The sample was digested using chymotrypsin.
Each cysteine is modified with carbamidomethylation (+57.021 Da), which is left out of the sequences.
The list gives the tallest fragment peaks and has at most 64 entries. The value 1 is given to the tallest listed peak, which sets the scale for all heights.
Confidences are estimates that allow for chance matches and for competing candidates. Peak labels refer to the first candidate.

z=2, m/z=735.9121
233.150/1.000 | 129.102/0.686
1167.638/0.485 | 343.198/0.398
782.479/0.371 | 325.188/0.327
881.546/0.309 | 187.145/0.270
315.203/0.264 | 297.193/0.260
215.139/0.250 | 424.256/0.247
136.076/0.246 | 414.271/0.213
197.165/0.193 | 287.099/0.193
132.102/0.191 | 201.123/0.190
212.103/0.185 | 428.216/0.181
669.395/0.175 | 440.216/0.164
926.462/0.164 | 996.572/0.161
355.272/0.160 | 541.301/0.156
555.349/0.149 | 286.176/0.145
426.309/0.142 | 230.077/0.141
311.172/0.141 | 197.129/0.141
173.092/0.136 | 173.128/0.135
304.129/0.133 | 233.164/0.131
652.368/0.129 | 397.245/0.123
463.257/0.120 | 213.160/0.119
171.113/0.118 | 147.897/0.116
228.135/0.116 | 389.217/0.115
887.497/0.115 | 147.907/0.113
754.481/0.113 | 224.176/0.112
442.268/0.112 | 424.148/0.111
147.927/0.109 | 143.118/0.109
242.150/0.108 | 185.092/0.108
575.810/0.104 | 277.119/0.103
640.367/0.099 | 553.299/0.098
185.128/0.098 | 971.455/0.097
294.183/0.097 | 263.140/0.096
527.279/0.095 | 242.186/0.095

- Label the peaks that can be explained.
  132.102 = y1, 233.150 = y2, 242.186 = b2, 355.272 = b3, 426.309 = b4, 555.349 = b5, 669.395 = b6, 782.479 = b7, 881.546 = b8, 996.572 = b9, 1167.638 = b11, 215.139 = y2-H2O, 286.176 = y3-H2O, 343.198 = y4-H2O, 224.176 = b2-H2O, 652.368 = b6-NH3, 575.810 = b11-NH3++, 754.481 = a7, 287.099 = internal DNG, 428.216 = internal IAEN

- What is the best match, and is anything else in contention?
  {"KIIAENLVDNGATL": "99%"}

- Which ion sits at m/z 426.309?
  The peak at m/z 426.309 comes from b4, that is, the first 4 residues (KIIA), charge 1+.